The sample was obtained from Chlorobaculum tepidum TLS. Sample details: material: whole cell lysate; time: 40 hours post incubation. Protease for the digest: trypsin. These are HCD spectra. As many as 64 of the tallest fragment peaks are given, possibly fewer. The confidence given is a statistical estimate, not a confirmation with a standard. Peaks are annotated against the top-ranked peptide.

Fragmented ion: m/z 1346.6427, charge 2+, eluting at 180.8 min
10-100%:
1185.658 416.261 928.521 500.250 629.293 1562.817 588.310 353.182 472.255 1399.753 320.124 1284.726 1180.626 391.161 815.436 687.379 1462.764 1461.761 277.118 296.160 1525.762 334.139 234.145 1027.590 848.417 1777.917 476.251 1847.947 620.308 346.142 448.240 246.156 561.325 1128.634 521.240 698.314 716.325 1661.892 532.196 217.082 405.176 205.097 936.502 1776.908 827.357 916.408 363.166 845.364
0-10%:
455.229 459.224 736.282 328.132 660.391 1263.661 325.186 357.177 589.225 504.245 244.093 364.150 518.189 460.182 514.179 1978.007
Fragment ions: b2 205.097 | y2 234.145 | b3 320.124 | a4 363.166 | b4 391.161 | y4 448.240 | a5 476.251 | b5 504.245 | y5 561.325 | y6 660.391 | y8 936.502 | y10 1180.626 | y11-CH4SO 1263.661 | y13-CH4SO 1461.761 | y13-CH4SO M+1 1462.764 | y13 1525.762
Proposed sequence: FGDAISEFDANPTM(ox)PFFEVLDVSK (0.90)
Calculated monoisotopic mass: 2691.2414 Da | Share of listed intensity explained: 20% | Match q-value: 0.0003 | Source protein: NADH-quinone oxidoreductase subunit C (ndhJ, Q8KEC1) | Location: 26-49 | Species: Chlorobaculum tepidum | Residues whose order the peaks leave open: F1-G2, S6-N11, P12-M14, P15-F16, F17-E18, D21-V22, S23-K24